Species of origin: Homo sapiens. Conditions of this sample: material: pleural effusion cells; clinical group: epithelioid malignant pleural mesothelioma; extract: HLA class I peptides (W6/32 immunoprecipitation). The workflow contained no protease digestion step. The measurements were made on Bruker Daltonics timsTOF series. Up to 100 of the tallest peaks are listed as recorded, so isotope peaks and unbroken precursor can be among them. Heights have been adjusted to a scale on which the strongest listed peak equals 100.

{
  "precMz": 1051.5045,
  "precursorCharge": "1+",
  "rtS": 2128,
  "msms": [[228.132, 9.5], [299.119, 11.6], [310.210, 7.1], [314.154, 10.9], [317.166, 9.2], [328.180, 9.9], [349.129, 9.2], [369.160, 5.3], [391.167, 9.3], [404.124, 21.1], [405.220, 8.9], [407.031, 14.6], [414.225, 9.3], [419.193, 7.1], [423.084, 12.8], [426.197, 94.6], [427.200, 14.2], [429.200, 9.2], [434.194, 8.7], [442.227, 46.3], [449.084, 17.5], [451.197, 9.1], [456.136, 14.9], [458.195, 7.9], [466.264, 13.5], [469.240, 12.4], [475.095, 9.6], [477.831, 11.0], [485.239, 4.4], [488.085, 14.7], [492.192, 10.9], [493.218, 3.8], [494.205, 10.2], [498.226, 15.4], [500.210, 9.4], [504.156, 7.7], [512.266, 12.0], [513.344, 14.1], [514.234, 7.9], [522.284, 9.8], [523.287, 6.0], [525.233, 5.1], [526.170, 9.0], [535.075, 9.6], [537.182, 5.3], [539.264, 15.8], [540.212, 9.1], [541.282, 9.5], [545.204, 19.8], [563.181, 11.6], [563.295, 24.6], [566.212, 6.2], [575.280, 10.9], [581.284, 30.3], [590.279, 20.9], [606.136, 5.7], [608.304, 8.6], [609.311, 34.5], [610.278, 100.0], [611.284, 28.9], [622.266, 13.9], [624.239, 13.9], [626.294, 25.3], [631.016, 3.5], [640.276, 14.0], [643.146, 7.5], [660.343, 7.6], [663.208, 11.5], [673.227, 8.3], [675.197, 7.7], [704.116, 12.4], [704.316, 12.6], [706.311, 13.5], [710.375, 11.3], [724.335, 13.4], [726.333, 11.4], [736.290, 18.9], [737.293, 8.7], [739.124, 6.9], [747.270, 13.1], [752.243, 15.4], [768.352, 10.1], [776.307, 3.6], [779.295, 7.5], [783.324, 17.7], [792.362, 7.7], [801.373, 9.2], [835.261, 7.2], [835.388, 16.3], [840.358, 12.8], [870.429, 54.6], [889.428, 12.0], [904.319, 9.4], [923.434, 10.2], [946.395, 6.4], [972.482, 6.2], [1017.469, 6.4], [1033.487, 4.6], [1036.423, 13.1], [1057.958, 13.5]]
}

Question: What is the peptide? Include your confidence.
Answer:
#1 VLDNPSPFY | 0.99

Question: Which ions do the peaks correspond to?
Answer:
- y3, 426.197
- y5, 610.278
- y6, 724.335
- b3, 328.180
- b4, 442.227
- b5, 539.264
- b6, 626.294
- b8, 870.429
- y6-H2O, 706.311
- b6-H2O, 608.304
- a4, 414.225
- precursor-H2O, 1033.487
- y3 13C, 427.200
- y5 13C, 611.284